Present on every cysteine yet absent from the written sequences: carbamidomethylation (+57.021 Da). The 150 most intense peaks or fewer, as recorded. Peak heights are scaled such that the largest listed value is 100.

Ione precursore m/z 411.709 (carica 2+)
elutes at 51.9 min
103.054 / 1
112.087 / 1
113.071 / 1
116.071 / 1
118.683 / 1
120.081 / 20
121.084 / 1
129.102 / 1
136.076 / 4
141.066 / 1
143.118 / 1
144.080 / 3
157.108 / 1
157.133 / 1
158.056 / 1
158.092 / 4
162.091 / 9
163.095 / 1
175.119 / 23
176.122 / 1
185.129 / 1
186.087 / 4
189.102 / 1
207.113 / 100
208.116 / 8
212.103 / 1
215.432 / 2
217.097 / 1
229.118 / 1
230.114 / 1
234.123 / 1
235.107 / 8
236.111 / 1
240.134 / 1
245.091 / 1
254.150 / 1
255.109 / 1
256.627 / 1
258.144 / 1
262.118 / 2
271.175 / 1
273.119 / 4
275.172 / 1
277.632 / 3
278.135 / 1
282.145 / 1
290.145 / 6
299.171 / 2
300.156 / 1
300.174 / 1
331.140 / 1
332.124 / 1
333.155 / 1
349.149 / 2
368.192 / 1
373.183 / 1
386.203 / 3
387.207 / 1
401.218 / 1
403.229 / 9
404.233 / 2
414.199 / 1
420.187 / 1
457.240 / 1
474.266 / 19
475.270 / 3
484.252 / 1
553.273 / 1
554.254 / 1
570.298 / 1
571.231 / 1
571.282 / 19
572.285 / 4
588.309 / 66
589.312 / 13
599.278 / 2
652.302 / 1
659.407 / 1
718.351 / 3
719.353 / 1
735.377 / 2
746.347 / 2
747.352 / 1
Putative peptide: SFNALDR
P(correct): 0.99
Monoisotopic mass: 821.4032 Da; Matched intensity: 90%; Bond coverage: 6 of 6; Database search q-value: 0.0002; Source protein: DNA-directed RNA polymerase subunit alpha (rpoA, B9L6T7); Residues: 260-266; Stretches of unproven order: none
Labelled peaks:
175.119: y(1)
290.145: y(2)
403.229: y(3)
474.266: y(4)
588.309: y(5)
735.377: y(6)
368.192: y(6) 2+
235.107: b(2)
349.149: b(3)
420.187: b(4)
157.108: y(1)-H2O
158.092: y(1)-NH3
273.119: y(2)-NH3
386.203: y(3)-NH3
457.240: y(4)-NH3
570.298: y(5)-H2O
571.282: y(5)-NH3
718.351: y(6)-NH3
217.097: b(2)-H2O
331.140: b(3)-H2O
332.124: b(3)-NH3
207.113: a(2)
157.133: AL-CO internal
185.129: AL internal
186.087: NA internal
229.118: LD internal
234.123: FN-CO internal
262.118: FN internal
299.171: NAL internal
300.156: ALD internal
333.155: FNA internal
414.199: NALD internal
112.087: Imm-R-NH3
120.081: Imm-F
121.084: Imm-F isotope
176.122: y(1) isotope
208.116: a(2) isotope
236.111: b(2) isotope
300.174: NAL internal isotope
387.207: y(3)-NH3 isotope
404.233: y(3) isotope
475.270: y(4) isotope
572.285: y(5)-NH3 isotope
589.312: y(5) isotope
719.353: y(6)-NH3 isotope

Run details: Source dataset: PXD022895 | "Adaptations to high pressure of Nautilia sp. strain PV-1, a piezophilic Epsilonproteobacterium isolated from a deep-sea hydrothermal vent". Sample organism: Nautilia sp. PV-1. The sample: strain: PV-1; material: cells; genome: NZ_CP026530. Digestion: trypsin. Mass spectrometer: Q Exactive HF.